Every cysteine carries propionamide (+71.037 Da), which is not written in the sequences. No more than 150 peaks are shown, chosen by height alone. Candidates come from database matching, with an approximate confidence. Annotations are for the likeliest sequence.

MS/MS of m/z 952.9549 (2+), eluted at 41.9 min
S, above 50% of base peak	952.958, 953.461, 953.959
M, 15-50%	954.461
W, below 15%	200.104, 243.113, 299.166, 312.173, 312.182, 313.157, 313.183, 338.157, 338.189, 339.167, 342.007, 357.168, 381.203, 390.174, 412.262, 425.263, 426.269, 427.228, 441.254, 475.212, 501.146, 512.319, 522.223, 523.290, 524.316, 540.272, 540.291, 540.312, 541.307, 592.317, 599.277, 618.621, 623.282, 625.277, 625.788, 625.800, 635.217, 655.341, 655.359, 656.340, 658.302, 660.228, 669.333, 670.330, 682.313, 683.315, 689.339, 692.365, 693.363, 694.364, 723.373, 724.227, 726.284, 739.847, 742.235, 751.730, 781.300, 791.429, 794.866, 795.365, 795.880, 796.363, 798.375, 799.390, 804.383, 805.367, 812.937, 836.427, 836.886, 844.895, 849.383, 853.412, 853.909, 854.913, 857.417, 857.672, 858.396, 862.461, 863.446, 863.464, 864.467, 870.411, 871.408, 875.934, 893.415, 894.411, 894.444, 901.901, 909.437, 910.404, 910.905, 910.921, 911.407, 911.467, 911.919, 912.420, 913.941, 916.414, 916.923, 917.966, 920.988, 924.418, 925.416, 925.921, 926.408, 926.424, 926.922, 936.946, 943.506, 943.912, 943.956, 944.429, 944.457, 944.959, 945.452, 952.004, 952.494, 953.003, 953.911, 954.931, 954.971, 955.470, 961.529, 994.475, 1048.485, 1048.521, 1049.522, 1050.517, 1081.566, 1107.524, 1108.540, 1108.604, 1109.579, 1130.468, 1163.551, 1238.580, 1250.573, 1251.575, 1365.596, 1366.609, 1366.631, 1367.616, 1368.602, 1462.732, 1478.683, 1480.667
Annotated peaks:
ion	m/z
y2	312.182
y3	425.263
y4	540.291
y5	669.333
y6	798.375
y7	911.467
y8	1048.521
y9	1163.551
y10	1250.573
y10^2+	625.788
y11	1365.596
y12	1478.683
y12^2+	739.847
y14^2+	853.412
b2	200.104
b3	299.166
b4	427.228
b5	540.312
b6	655.341
b8	857.417
b9	994.475
b10	1107.524
b13	1480.667
y7-17	894.444
y13-18^2+	794.866
y14-17^2+	844.895
b5-17	523.290
a5	512.319
precursor-18^2+	943.956
precursor-17^2+	944.429
precursor^2+	952.958
y2 isotope	313.183
y3 isotope	426.269
b6 isotope	656.340
y5 isotope	670.330
y13-18^2+ isotope	795.365
precursor-18^2+ isotope	944.457
precursor^2+ isotope	953.461
precursor^2+ 2nd isotope	953.959
precursor^2+ 3rd isotope	954.461
y10 isotope	1251.575
y11 isotope	1366.609
y11 2nd isotope	1367.616
Best hit: AQVQLDSDHLEEDIHR
Estimated probability: 99%
PTMs: none; Elemental formula: C79H125N25O30; Calculated monoisotopic mass: 1903.9024 Da; Bonds covered: 13 of 15; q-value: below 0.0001; Protein: Neurofilament medium polypeptide (NEFM, P07197); Location: 169-184; Measured neutral mass: 1903.895 Da; Residues the ladder does not order: A1-Q2, H15-R16

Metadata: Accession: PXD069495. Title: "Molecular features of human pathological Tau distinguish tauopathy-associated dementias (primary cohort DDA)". The sample material stems from Homo sapiens. Experimental condition: material: cerebral cortex; clinical group: chronic traumatic encephalopathy; extract: sarkosyl-insoluble fraction. Proteolytic enzyme: trypsin. Measured on timsTOF Pro.